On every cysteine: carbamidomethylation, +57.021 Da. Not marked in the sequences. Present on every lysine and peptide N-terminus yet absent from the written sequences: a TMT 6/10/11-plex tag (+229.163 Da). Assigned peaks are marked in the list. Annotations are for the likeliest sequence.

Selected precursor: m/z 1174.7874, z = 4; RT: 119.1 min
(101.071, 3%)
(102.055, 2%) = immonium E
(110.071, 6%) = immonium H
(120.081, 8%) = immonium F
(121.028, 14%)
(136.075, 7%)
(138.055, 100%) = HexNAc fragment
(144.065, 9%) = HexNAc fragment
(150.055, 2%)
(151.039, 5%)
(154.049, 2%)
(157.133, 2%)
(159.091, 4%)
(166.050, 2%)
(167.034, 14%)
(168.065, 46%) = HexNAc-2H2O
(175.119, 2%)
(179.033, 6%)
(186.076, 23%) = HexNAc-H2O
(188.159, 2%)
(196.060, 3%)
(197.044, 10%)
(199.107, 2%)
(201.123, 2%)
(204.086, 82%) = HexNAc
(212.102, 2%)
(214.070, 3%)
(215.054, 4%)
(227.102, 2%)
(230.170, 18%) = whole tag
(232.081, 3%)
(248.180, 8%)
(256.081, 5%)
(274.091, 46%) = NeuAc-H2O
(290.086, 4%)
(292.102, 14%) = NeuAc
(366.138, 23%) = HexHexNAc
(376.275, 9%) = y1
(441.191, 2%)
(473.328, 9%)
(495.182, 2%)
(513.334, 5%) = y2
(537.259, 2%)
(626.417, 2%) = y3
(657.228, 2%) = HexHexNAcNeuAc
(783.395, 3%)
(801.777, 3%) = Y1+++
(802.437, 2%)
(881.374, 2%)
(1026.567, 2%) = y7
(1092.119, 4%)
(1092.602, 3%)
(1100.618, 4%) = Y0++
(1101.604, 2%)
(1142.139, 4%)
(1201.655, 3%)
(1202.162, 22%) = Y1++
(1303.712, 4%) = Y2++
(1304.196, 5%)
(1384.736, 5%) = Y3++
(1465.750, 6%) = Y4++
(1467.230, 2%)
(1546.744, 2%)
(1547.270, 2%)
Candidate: GLGFN(+2495.87)LTELAEAEIHK
Confidence in the match: fairly high
PTMs: an N-glycan of composition HexNAc4Hex5NeuAc3 on N5; Molecular formula: C189[13C]8H317N29[15N]2O98; Calculated mass: 4695.0984 Da; Mass error: +4.7 ppm; Explained intensity: 73%; Backbone bonds with an ion: 4 of 15; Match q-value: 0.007; Neutral mass: 4695.120 Da

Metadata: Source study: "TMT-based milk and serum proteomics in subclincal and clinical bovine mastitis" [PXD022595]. organism=Bos taurus. Sample details: material: serum. Digestion protease: trypsin. Analysis was carried out on Q Exactive.